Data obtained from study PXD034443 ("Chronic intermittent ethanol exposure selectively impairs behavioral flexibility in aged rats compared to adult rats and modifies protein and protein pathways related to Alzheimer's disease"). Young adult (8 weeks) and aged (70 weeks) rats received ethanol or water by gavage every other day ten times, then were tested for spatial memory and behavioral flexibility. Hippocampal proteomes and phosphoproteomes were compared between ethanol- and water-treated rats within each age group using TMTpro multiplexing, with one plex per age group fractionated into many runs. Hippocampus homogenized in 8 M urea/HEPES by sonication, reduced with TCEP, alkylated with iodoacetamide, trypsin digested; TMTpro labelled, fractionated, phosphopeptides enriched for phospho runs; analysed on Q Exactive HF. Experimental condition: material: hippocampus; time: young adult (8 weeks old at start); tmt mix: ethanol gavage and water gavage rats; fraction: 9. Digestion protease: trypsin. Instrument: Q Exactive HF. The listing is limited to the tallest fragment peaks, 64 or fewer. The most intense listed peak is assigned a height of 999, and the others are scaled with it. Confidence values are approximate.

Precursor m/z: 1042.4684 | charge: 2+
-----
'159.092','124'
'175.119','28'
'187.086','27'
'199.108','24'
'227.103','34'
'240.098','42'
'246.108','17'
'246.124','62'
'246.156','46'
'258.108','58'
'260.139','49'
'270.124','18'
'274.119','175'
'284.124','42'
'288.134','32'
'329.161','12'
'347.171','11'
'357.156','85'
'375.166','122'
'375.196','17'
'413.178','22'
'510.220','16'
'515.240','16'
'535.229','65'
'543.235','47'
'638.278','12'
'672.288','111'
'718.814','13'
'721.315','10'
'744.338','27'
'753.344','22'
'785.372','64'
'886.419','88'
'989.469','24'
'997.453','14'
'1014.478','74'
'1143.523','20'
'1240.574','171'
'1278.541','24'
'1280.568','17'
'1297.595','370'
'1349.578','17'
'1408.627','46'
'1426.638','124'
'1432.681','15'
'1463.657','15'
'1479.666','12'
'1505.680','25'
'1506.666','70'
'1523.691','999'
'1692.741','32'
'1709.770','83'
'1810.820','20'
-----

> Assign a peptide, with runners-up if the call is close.
* SWTWPEGPEQTLHC[Carbamidomethyl]EAR (99%)

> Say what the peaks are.
175.119 = y1, 246.156 = y2, 375.196 = y3, 535.229 = y4, 672.288 = y5, 785.372 = y6, 886.419 = y7, 1014.478 = y8, 1143.523 = y9, 1240.574 = y10, 1297.595 = y11, 1426.638 = y12, 1523.691 = y13, 1810.820 = y15, 274.119 = b2, 375.166 = b3, 997.453 = y8-NH3, 1280.568 = y11-NH3, 1408.627 = y12-H2O, 1505.680 = y13-H2O, 1506.666 = y13-NH3, 753.344 = y13-H2O(2+), 357.156 = b3-H2O, 543.235 = b4-H2O, 246.124 = a2, 347.171 = a3, 199.108 = PE-CO internal, 227.103 = PE internal, 240.098 = EQ-H2O internal, 258.108 = EQ internal, 260.139 = WT-CO internal, 270.124 = WT-H2O internal, 284.124 = PEG internal, 288.134 = WT internal, 510.220 = PEGPE internal, 638.278 = PEGPEQ internal, 159.092 = imm W